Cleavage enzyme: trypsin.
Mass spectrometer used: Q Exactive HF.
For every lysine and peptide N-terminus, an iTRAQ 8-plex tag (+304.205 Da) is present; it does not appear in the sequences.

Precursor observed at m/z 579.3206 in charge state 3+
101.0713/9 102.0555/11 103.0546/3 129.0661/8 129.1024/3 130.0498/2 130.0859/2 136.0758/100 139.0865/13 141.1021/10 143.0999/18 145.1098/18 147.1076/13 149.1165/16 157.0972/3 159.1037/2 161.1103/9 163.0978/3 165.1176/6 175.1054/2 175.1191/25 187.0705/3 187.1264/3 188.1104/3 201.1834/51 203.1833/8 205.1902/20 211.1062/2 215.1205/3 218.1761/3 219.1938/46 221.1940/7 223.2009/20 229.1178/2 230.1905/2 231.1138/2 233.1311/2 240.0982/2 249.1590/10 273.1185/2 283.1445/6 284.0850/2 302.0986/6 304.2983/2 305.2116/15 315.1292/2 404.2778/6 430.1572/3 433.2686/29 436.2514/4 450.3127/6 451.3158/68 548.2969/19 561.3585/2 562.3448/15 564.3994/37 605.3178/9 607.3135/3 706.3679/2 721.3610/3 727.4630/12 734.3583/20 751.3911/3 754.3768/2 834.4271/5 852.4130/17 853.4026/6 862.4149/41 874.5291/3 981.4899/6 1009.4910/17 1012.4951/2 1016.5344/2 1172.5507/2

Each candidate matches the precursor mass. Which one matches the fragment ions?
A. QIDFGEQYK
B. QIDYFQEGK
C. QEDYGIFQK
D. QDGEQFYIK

Selected: D, QDGEQFYIK. b and y ions matched to peaks: 3 for A, 2 for B, 2 for C and 11 for D.

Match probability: 0.99
Annotation: immonium Q = 101.0713 | immonium E = 102.0555 | immonium Y = 136.0758 | int GE = 187.0705 | int DGE-H2O = 284.0850 | int DGE = 302.0986 | cleaved tag = 305.2116 | int GEQ = 315.1292 | int DGEQ = 430.1572 | b1 = 433.2686 | y1 = 451.3158 | b2 = 548.2969 | y2 = 564.3994 | b3 = 605.3178 | a4 = 706.3679 | y3 = 727.4630 | b4 = 734.3583 | a5 = 834.4271 | b5 = 862.4149 | y4 = 874.5291 | a6 = 981.4899 | b6 = 1009.4910 | b7 = 1172.5507